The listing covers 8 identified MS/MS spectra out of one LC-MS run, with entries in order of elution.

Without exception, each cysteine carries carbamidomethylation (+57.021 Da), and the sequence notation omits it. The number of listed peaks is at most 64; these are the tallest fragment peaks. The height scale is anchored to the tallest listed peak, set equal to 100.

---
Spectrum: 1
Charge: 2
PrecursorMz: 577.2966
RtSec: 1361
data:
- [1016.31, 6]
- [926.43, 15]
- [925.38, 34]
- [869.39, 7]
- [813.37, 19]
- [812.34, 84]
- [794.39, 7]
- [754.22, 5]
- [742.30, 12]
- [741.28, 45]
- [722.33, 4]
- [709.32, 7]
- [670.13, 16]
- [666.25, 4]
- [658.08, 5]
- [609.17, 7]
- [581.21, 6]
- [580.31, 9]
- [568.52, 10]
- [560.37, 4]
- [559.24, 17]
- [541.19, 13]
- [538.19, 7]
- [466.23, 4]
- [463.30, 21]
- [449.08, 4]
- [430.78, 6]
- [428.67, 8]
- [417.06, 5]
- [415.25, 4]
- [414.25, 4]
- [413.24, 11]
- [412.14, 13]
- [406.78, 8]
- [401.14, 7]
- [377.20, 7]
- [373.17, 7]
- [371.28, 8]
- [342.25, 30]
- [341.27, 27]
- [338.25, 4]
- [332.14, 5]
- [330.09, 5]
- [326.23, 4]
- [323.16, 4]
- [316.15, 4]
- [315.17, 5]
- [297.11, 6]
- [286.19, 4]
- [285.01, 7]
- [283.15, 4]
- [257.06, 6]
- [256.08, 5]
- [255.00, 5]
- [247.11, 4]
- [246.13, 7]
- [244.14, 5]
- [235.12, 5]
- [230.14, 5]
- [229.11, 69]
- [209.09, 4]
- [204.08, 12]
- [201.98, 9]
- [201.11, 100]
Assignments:
201.11  a(2)
204.08  y(2)
229.11  b(2)
323.16  y(3)-H2O
341.27  y(3)
342.25  b(3)
371.28  y(7)(2+)
406.78  y(8)(2+)
412.14  y(4)
463.30  y(9)(2+)
466.23  b(5)-H2O
541.19  y(5)
568.52  precursor-H2O(2+)
670.13  y(6)
741.28  y(7)
794.39  y(8)-H2O
812.34  y(8)
813.37  b(8)
925.38  y(9)
926.43  y(9) 13C
Best candidate: DIIAAEEAHGK [0.99]

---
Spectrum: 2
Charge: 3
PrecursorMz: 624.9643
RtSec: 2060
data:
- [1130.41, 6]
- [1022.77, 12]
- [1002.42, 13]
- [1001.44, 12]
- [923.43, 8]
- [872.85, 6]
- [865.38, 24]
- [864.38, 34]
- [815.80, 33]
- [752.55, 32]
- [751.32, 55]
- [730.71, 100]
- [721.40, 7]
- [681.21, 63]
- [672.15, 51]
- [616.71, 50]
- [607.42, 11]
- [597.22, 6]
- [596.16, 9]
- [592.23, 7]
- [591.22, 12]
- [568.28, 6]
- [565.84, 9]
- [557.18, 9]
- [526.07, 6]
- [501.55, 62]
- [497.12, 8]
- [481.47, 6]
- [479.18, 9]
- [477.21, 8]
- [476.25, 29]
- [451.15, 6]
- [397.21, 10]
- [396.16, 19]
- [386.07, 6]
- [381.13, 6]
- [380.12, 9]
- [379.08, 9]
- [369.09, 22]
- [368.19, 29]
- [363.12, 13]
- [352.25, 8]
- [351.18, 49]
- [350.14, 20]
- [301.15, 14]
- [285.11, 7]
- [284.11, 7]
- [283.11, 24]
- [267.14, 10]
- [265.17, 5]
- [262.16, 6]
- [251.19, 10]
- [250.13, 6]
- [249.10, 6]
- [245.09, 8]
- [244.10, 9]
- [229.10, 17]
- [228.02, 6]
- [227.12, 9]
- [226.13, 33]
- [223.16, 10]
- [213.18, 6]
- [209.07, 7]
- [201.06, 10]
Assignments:
226.13  b(2)-H2O
244.10  b(2)
262.16  y(2)
283.11  b(3)-H2O
301.15  b(3)
363.12  y(3)
396.16  b(4)-H2O
476.25  y(4)
477.21  y(4) 13C
501.55  y(8)(2+)
557.18  y(9)-NH3(2+) or y(9)-H2O(2+)
565.84  y(9)(2+)
591.22  y(5)
607.42  y(10)-H2O(2+)
616.71  y(10)(2+)
681.21  y(11)(2+)
721.40  y(12)-H2O(2+)
730.71  y(12)(2+)
751.32  y(6)
815.80  y(14)(2+)
864.38  y(7)
865.38  y(7) 13C
872.85  y(15)(2+)
1001.44  y(8)
1130.41  y(9)
Best candidate: ENGLVETEHICDITSR [0.99]

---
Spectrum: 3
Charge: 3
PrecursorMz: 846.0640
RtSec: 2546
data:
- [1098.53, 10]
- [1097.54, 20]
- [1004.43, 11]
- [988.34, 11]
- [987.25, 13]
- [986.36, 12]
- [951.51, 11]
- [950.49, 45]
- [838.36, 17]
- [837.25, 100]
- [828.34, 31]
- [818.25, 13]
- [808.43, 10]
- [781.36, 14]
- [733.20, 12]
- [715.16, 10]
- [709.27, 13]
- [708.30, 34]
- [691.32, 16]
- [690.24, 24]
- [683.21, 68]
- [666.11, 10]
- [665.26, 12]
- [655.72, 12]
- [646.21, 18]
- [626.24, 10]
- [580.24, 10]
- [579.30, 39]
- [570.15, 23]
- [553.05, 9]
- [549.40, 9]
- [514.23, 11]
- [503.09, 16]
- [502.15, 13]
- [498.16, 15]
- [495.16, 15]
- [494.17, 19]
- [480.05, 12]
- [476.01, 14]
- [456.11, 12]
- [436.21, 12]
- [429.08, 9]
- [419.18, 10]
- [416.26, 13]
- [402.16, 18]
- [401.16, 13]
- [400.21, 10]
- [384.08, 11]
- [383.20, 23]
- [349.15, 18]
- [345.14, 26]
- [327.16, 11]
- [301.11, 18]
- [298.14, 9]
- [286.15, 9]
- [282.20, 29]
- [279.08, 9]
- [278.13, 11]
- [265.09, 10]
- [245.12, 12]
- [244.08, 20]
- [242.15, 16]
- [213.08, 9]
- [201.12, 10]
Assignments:
242.15  b(2)
416.26  y(3)
419.18  y(6)(2+)
549.40  y(8)(2+)
579.30  y(4)
580.24  y(4) 13C
655.72  b(11)(2+)
708.30  y(5)
709.27  y(5) 13C
837.25  y(6)
838.36  y(6) 13C
950.49  y(7)
951.51  y(7) 13C
1004.43  a(9)
1097.54  y(8)
1098.53  y(8) 13C
Best candidate: IKENTEDDSYDEFLEEYRLK [0.90]

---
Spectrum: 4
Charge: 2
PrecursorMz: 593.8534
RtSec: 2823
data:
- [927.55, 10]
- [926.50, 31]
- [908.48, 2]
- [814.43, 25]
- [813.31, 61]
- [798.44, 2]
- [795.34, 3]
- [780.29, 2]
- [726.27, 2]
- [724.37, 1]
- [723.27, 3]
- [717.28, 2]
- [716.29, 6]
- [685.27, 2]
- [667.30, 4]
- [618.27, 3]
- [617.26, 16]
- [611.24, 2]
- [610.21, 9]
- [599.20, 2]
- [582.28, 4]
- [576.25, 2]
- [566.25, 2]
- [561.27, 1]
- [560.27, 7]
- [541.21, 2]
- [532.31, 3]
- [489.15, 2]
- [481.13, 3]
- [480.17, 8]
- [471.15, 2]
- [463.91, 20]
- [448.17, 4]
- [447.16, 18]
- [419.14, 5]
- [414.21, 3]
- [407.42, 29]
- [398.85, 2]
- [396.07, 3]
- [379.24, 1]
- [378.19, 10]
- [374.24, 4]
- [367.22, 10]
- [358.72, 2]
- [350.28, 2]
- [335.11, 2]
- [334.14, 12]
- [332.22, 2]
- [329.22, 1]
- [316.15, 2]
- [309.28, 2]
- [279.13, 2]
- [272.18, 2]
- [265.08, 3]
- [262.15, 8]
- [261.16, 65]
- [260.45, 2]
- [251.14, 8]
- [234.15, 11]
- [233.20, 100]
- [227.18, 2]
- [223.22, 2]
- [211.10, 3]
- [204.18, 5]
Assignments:
204.18  y(2)
233.20  a(2)
261.16  b(2)
309.28  y(5)(2+)
358.72  y(6)(2+)
367.22  y(3)
374.24  b(3)
407.42  y(7)(2+)
463.91  y(8)(2+)
480.17  y(4)
481.13  y(4) 13C
617.26  y(5)
618.27  y(5) 13C
716.29  y(6)
717.28  y(6) 13C
813.31  y(7)
814.43  y(7) 13C
908.48  y(8)-H2O
926.50  y(8)
927.55  y(8) 13C
Best candidate: FILPVHLYGK [0.99]

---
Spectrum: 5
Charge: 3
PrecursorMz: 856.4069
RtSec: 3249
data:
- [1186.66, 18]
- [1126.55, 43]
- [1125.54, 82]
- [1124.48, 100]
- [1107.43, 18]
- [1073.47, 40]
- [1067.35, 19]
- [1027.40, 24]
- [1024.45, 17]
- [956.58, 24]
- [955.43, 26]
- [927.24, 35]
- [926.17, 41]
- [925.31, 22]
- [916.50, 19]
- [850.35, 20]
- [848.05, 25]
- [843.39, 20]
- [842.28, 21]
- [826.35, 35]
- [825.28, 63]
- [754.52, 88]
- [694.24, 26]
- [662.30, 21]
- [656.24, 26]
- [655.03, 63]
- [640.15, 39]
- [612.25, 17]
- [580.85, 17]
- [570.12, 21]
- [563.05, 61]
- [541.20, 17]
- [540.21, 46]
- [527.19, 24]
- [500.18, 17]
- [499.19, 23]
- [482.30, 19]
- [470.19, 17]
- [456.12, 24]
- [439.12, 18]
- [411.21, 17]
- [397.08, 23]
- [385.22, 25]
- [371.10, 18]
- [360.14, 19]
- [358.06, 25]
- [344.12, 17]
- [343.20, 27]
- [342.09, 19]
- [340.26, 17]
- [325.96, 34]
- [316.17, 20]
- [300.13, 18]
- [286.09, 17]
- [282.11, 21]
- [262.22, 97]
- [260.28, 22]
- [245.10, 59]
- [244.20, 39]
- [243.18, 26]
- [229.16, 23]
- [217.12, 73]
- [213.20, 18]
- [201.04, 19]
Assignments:
217.12  a(2)
245.10  b(2)
262.22  y(2)
316.17  b(3)
360.14  y(3)-NH3
385.22  b(4)-H2O
499.19  b(5)-H2O
540.21  y(4)
541.20  y(4) 13C
563.05  y(10)(2+)
655.03  y(5)
754.52  y(6)
825.28  y(7)
826.35  y(7) 13C
842.28  b(8)
926.17  y(8)
955.43  b(9)
1027.40  y(9)
1107.43  y(10)-NH3
1124.48  y(10)
1125.54  y(10) 13C
Best candidate: MLASNPDLLMLDEPTTAVDYDSR [0.99]

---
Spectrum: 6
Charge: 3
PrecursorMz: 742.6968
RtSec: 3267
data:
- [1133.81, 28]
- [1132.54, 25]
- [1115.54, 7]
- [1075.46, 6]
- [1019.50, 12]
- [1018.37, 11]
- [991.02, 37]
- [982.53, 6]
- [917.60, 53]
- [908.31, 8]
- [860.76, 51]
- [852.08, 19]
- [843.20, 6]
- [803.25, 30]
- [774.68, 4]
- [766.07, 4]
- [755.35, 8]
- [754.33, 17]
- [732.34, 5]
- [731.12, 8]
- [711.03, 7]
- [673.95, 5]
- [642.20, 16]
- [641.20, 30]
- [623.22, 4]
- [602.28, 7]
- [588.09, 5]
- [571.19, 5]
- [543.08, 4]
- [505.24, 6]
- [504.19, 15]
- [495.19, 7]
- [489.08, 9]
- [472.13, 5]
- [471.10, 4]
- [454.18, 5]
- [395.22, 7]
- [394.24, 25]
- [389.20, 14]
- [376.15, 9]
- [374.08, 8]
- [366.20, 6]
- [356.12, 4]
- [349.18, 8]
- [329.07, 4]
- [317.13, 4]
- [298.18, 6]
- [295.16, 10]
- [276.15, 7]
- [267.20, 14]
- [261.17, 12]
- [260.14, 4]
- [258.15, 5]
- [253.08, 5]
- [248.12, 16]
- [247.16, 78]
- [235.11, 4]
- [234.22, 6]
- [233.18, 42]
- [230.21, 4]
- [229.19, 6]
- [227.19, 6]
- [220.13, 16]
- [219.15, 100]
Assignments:
219.15  a(2)
229.19  b(2)-H2O
247.16  b(2)
258.15  y(2)-H2O
276.15  y(2)
366.20  a(3)
376.15  b(3)-H2O
389.20  y(3)
394.24  b(3)
395.22  b(3) 13C
504.19  y(4)
505.24  y(4) 13C
623.22  y(5)-H2O
641.20  y(5)
642.20  y(5) 13C
673.95  y(11)(2+)
731.12  y(12)(2+)
754.33  y(6)
755.35  y(6) 13C
803.25  y(14)(2+)
860.76  y(15)(2+)
1018.37  y(8)
1115.54  y(9)-NH3
1132.54  y(9)
Best candidate: VFFIDGSNDVNTYIHDLEK [0.99]

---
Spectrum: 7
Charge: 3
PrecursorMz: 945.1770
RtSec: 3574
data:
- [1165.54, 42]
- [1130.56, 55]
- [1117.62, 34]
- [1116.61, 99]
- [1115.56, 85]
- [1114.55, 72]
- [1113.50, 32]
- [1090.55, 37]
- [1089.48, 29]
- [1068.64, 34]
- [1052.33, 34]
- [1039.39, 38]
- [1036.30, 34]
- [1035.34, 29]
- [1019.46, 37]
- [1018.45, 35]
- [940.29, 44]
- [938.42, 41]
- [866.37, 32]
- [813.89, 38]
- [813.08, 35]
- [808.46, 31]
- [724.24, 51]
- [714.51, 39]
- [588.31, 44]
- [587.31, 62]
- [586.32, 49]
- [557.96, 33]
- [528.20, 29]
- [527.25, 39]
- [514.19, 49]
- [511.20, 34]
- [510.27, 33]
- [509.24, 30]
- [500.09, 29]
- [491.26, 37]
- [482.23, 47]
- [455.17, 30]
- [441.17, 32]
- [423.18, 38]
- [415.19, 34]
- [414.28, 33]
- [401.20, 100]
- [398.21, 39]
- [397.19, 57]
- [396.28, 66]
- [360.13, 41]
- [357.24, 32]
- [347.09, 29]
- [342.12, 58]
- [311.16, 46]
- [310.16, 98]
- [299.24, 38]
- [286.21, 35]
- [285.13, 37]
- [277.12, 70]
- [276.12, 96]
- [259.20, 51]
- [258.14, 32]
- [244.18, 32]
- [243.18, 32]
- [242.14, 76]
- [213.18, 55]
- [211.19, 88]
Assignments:
299.24  b(3)
414.28  b(4)
482.23  y(4)
527.25  b(5)
714.51  y(12)(2+)
808.46  y(7)
1035.34  b(10)-NH3
1068.64  y(9)
1090.55  y(18)(2+)
1165.54  b(11)
Best candidate: KAVDLGASYFILKPFDMENLVGHIR [0.90]

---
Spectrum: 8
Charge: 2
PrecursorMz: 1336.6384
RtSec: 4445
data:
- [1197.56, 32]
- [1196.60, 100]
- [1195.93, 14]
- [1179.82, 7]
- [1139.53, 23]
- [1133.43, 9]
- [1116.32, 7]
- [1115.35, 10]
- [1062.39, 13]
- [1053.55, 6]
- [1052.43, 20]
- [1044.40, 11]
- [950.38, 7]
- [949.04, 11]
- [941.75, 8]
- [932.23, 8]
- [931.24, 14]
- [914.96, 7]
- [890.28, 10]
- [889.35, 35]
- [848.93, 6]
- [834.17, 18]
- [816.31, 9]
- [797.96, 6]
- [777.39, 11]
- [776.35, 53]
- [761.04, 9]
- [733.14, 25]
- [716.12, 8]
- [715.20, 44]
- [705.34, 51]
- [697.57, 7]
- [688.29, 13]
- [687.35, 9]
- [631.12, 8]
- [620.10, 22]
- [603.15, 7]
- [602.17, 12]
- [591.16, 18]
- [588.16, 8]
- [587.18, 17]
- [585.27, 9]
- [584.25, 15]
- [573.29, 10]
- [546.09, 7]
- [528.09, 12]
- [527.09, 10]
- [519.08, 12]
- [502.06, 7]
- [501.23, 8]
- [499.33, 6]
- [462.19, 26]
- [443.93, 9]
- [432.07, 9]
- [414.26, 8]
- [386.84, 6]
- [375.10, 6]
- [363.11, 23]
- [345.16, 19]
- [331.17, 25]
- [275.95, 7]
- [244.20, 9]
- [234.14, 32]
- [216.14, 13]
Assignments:
216.14  y(2)-H2O
234.14  y(2)
275.95  b(3)
363.11  y(3)
462.19  y(4)
519.08  b(5)
573.29  y(5)-H2O
591.16  y(5)
602.17  b(6)-H2O
620.10  b(6)
687.35  y(6)-H2O
688.29  y(6)-NH3
705.34  y(6)
715.20  b(7)-H2O
733.14  b(7)
776.35  y(7)
777.39  y(7) 13C
816.31  b(8)-H2O
834.17  b(8)
889.35  y(8)
890.28  y(8) 13C
931.24  b(9)-H2O
1044.40  b(10)-H2O
1052.43  y(9)
1053.55  y(9) 13C
1062.39  b(10)
1115.35  b(11)-H2O
1133.43  b(11)
1139.53  y(10)
1196.60  y(11)
1197.56  y(11) 13C
Best candidate: GMSQDTITDLATEIGSYLANEVESK [0.99]

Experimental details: The sample under study is from Bacillus subtilis subsp. subtilis NCIB 3610 = ATCC 6051 = DSM 10. Cell pellets lysed in 6 M guanidine HCl with heating, methanol precipitation, reduction/alkylation (TCEP/CAA) in urea, overnight trypsin digestion, Strata-X desalting; peptides analysed by nanoLC-MS/MS on Orbitrap instruments. Sample conditions: strain: NCIB 3610; material: pellicle biofilm cells; time: 32 h. Peptides were generated by digestion with trypsin. Fragmentation technique: HCD. The fragment scans are low resolution (about ±0.5 m/z).